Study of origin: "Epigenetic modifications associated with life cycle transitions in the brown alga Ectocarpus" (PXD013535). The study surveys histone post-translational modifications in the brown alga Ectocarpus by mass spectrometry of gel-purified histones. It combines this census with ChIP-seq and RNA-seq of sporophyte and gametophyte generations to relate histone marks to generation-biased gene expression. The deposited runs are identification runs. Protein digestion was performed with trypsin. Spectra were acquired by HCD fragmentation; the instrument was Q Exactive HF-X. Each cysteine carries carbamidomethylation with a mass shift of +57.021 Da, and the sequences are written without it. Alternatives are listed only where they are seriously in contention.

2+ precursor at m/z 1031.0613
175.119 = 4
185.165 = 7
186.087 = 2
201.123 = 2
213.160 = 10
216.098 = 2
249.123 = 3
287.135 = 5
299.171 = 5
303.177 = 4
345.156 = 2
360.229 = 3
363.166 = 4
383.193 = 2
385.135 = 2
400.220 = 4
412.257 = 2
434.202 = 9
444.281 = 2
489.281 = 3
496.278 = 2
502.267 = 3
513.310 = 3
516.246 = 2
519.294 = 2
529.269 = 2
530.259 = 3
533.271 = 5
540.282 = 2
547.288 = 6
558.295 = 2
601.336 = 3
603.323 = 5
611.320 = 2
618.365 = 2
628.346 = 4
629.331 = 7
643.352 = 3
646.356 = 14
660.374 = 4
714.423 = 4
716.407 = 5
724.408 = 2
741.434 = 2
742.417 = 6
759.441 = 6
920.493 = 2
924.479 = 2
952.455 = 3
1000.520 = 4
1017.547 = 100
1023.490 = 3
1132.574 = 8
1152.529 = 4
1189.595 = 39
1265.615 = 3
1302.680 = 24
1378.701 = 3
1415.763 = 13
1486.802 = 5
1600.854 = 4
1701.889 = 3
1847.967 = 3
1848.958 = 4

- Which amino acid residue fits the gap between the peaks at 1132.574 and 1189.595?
  With a residue mass of 57.021, glycine (G) matches the gap of 57.021.

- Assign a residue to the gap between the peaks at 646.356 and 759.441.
  The match is leucine or isoleucine (L/I): gap 113.085, residue mass 113.084.

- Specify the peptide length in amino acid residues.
  19 residues.

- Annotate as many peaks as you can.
  175.119 = y1 | 303.177 = y2 | 489.281 = y4 | 603.323 = y5 | 716.407 = y6 | 920.493 = y8 | 1017.547 = y9 | 1132.574 = y10 | 1189.595 = y11 | 1302.680 = y12 | 1415.763 = y13 | 1486.802 = y14 | 1600.854 = y15 | 1701.889 = y16 | 1848.958 = y17 | 213.160 = b2 | 360.229 = b3 | 646.356 = b6 | 759.441 = b7 | 1000.520 = y9-17 | 558.295 = b5-17 | 628.346 = b6-18 | 629.331 = b6-17 | 741.434 = b7-18 | 742.417 = b7-17 | 185.165 = a2 | 618.365 = a6 | 186.087 = internal-NA | 216.098 = internal-TN | 249.123 = internal-FT | 287.135 = internal-TNA | 299.171 = internal-NAL | 345.156 = internal-FTN-18 | 363.166 = internal-FTN | 383.193 = internal-LGDP | 400.220 = internal-TNAL | 412.257 = internal-NALL | 434.202 = internal-FTNA

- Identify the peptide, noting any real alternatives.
  IVFTNALLGDPGFLNSVQR (prob. 0.99)
Another precursor seems to contribute: EGESIQAALDAASPGTTILIEAGTYHEAFK, charge 3, m/z 1030.85; its peaks: 952.455 = y8 | 1023.490 = y9 | 1152.529 = y10 | 1265.615 = y11 | 1378.701 = y12